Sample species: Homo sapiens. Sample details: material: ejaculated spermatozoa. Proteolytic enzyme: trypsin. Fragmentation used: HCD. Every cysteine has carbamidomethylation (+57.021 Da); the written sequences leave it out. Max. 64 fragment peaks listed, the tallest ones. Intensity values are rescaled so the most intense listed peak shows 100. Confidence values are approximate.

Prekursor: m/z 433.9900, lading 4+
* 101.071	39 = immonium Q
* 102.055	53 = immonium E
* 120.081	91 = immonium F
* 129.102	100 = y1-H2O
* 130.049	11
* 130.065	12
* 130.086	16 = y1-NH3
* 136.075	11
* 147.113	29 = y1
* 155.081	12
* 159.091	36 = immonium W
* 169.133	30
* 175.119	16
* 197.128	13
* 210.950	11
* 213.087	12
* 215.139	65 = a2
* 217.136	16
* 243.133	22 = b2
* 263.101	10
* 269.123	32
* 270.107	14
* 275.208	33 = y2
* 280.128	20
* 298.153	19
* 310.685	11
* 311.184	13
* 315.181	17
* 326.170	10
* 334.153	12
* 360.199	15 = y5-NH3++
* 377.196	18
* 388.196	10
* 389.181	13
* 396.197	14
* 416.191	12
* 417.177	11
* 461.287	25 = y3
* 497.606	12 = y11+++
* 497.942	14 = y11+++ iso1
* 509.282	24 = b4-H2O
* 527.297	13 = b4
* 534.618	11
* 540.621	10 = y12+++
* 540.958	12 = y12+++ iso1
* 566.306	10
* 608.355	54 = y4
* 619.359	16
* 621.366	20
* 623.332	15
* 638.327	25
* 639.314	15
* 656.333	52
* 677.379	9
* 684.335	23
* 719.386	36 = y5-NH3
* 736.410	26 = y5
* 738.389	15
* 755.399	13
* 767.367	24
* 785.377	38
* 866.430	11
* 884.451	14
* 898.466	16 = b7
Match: LEQRLEEVQFWKK (0.99)
Modifications: none; Formula: C80H125N21O22; Calculated mass: 1731.9308 Da; Intensity explained: 52%; Cleavages seen: 9 of 12; Organism: Homo sapiens; Order not shown by the fragments: Q3-R4, L5-E7